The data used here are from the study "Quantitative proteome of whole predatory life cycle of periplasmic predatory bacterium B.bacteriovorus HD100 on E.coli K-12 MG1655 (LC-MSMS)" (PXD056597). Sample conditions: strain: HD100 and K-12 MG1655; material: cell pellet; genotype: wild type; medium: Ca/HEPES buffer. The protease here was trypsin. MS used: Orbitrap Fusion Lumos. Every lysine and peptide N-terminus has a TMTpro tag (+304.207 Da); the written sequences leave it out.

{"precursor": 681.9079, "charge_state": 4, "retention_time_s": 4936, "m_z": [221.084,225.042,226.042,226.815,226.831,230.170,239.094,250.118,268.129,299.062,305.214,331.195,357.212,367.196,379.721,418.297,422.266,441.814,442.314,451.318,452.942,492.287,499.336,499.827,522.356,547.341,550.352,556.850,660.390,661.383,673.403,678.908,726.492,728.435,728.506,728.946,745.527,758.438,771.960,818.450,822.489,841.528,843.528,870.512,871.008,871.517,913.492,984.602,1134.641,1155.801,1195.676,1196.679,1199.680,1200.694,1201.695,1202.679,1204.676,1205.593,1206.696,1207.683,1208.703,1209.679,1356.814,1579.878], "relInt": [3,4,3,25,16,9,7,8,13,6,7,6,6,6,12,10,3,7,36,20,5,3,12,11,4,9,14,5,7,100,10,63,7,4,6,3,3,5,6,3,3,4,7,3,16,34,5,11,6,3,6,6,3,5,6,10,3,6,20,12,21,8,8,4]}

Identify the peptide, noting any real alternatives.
{"IENPLLPTSVPFDNKK": "very strong"}

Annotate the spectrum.
451.318 is y1, 442.314 is y2(2+), 499.336 is y3(2+), 556.850 is y4(2+), 1356.814 is y6, 678.908 is y6(2+), 452.942 is y6(3+), 771.960 is y8(2+), 822.489 is y9(2+), 871.008 is y10(2+), 418.297 is b1, 547.341 is b2, 661.383 is b3, 758.438 is b4, 871.517 is b5, 984.602 is b6, 843.528 is a5, 305.214 is whole tag

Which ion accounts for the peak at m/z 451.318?
The peak at m/z 451.318 is the ion y1, which here means the last residue (K), charge 1+.

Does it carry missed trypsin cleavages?
The enzyme failed to cut after K15, giving a count of 1.

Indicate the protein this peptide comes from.
Solute-binding protein family 3/N-terminal domain-containing protein (Bd1343, Q6MNB6), residues 248 to 263.